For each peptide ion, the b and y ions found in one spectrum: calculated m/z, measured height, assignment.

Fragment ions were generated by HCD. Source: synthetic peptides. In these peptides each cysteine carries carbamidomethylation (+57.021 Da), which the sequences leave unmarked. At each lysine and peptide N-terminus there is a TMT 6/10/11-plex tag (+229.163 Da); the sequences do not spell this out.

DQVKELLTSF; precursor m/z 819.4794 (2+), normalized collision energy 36
166.086:0.05 = y1
253.118:0.08 = y2
345.197:0.22 = b1
354.166:0.02 = y3
473.256:0.16 = b2
529.816:0.83 = b5(2+)
586.358:1.00 = b6(2+)
642.900:0.76 = b7(2+)
693.424:0.40 = b8(2+)
736.940:0.18 = b9(2+)
929.582:0.05 = b4
1058.625:0.12 = b5
1066.635:0.10 = y7
1165.703:0.05 = y8
1171.709:0.09 = b6
1284.793:0.05 = b7
1293.762:0.06 = y9

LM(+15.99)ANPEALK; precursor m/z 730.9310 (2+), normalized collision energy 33
343.254:0.63 = b1
376.276:0.63 = y1
393.750:0.03 = y5(2+)
489.360:0.28 = y2
490.290:0.23 = b2
560.397:0.42 = y3
561.327:0.14 = b3
675.370:0.52 = b4
689.440:0.10 = y4
786.492:1.00 = y5
900.535:0.25 = y6
901.465:0.11 = b6
971.572:0.21 = y7
972.502:0.10 = b7
1085.586:0.11 = b8
1118.608:0.08 = y8

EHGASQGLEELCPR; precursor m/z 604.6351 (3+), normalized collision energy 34
175.119:0.84 = y1
248.639:0.28 = b2(2+)
272.172:0.28 = y2
273.147:0.02 = y4(2+)
277.150:0.75 = b3(2+)
312.669:0.56 = b4(2+)
356.185:0.31 = b5(2+)
359.213:0.12 = b1
420.214:0.26 = b6(2+)
432.202:0.24 = y3
448.725:1.00 = b7(2+)
496.272:0.18 = b2
505.267:0.09 = b8(2+)
545.286:0.29 = y4
553.293:0.16 = b3
569.788:0.12 = b9(2+)
624.330:0.26 = b4
634.309:0.06 = b10(2+)
674.329:0.31 = y5
711.362:0.16 = b5
803.372:0.40 = y6
839.421:0.04 = b6
896.442:0.07 = b7
916.456:0.08 = y7
973.477:0.27 = y8
1101.536:0.02 = y9
1188.568:0.03 = y10

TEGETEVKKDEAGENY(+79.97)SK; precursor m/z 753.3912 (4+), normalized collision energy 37
331.218:0.09 = b1
376.276:0.25 = y1
410.694:0.03 = y4(2+)
460.260:0.13 = b2
463.308:0.20 = y2
564.005:0.08 = b9(3+)
602.347:1.00 = b10(3+)
645.361:0.50 = b11(3+)
646.325:0.14 = b4
666.874:0.08 = b8(2+)
669.040:0.22 = b12(3+)
679.360:0.06 = y11(3+)
688.047:0.22 = b13(3+)
706.337:0.10 = y3
712.383:0.13 = y12(3+)
731.061:0.29 = b14(3+)
747.372:0.10 = b5
769.076:0.18 = b15(3+)
789.080:0.11 = y14(3+)
820.380:0.17 = y4
839.908:0.05 = y10(2+)
850.086:0.06 = b16(3+)
851.101:0.06 = y16(3+)
876.415:0.12 = b6
894.116:0.05 = y17(3+)
903.017:0.09 = b10(2+)
967.538:0.06 = b11(2+)
1006.444:0.14 = y6
1018.537:0.06 = y11(2+)
1077.482:0.09 = y7
1096.089:0.04 = b14(2+)
1206.524:0.10 = y8
1340.670:0.04 = y17(2+)